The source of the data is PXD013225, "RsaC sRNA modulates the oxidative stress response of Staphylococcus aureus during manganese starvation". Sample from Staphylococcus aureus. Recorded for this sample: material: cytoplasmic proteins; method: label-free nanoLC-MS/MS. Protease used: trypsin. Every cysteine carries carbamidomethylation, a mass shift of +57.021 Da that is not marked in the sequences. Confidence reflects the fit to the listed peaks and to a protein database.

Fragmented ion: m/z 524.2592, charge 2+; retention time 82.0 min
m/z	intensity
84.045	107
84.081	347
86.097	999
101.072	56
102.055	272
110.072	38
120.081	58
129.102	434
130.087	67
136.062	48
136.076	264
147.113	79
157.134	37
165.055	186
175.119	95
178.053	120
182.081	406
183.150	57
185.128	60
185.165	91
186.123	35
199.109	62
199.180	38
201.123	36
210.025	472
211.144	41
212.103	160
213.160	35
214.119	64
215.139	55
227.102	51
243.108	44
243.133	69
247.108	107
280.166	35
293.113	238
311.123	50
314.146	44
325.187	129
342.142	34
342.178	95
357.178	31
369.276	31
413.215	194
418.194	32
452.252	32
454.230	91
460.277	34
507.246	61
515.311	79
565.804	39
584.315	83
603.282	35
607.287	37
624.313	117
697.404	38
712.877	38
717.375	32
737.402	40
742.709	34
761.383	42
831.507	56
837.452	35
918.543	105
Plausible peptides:
* VNQAPNIEY	near certain
Modifications: none
Formula: C46H70N12O16
Calculated monoisotopic mass: 1046.5033 Da
Mass error: +0.5 ppm
Protein match: Uncharacterized protein SAV2627.1 (SAV2627.1, P60875)
Protein positions: 25-33
Precursor neutral mass: 1046.504 Da
Ion assignments: 84.05 (imm E-H2O); 86.10 (imm L/I); 101.07 (imm Q); 102.06 (imm E); 136.08 (imm Y); 182.08 (y1); 186.12 (a2); 214.12 (b2); 293.11 (y2-H2O); 311.12 (y2); 314.15 (NQA internal); 325.19 (PNI internal); 342.18 (b3); 357.18 (NIE internal); 413.22 (b4); 454.23 (PNIE internal); 607.29 (b6-NH3); 624.31 (b6); 737.40 (b7)